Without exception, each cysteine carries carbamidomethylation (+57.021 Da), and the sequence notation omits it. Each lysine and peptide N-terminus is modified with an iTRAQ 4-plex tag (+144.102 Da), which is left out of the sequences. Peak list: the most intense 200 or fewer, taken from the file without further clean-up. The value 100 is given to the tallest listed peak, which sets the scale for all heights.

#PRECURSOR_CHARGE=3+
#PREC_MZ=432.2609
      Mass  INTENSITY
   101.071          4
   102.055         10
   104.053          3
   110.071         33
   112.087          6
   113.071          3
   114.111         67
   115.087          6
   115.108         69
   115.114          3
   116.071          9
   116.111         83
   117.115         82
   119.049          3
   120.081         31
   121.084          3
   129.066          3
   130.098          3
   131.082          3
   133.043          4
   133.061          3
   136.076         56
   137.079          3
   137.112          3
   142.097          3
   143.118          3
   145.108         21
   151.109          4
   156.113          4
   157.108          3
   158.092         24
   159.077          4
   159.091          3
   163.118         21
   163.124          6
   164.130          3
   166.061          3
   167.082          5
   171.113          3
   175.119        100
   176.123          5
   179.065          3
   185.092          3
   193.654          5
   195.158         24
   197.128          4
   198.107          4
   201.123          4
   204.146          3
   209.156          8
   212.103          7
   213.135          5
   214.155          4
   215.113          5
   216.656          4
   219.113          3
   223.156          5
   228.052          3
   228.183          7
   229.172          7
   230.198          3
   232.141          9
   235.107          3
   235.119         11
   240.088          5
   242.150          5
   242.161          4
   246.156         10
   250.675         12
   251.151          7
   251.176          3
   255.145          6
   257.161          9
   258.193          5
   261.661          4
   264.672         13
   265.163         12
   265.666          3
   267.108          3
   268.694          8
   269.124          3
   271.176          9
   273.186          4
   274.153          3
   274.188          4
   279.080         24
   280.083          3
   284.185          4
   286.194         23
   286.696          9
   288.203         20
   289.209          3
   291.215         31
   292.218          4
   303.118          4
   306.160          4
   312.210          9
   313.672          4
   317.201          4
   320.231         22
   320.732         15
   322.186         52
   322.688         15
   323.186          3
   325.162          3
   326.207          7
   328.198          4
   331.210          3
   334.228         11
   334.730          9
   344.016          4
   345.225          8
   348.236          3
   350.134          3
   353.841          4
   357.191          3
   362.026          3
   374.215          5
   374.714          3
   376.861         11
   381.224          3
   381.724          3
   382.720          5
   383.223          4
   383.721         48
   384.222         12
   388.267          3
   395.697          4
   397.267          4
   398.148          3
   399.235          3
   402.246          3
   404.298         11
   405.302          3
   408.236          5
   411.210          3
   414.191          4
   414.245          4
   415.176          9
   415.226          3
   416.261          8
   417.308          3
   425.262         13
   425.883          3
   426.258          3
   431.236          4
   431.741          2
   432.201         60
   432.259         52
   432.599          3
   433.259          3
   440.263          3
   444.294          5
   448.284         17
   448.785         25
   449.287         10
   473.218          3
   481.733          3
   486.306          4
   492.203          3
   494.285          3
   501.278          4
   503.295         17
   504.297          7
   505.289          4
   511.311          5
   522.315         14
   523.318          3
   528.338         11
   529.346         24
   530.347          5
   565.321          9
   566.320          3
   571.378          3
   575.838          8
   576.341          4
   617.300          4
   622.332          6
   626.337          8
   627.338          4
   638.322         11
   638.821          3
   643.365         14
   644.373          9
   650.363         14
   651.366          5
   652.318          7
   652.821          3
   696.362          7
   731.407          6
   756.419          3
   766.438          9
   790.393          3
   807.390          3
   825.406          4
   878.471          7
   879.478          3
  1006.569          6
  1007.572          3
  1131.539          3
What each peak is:
  175.119 y1 +R
  288.203 y2 +I
  416.261 y3 +Q
  529.346 y4 +I
  731.407 y6 +SD
  878.471 y7 +F
  417.308 b1 +K
  209.156 b1++
  326.207 b3++ +FS
  766.438 b4 +D
  383.721 b4++
  440.263 b5++ +I
  157.108 y1-H2O
  158.092 y1-NH3
  271.176 y2-NH3
  399.235 y3-NH3
  317.201 b3-H2O++
  426.258 p-H2O+++
  432.259 p+++
  350.134 internal FSD
  101.071 immonium Q
  112.087 immonium R-NH3
  120.081 immonium F
  145.108 whole tag
  114.111 reporter
  115.108 reporter
  115.114 reporter
  116.111 reporter
  117.115 reporter
  121.084 immonium F isotope
  176.123 y1 isotope
  289.209 y2 isotope
  384.222 b4++ isotope
  530.347 y4 isotope
  879.478 y7 isotope
Proposed peptide: KFSDIQIR (prob. 99%)
PTMs: only the fixed ones
Molecular formula: C53[13C]6H99N15[15N]2O15
Intensity explained: 38%
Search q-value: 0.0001
From protein: C-1-tetrahydrofolate synthase, cytoplasmic (Mthfd1, Q922D8)

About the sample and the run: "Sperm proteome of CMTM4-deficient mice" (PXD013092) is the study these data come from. The biological source of the sample is Mus musculus. Recorded for this sample: material: sperm; itraq mix: Cmtm4 knockout and wild type. The digestion used trypsin. Instrument | Q Exactive.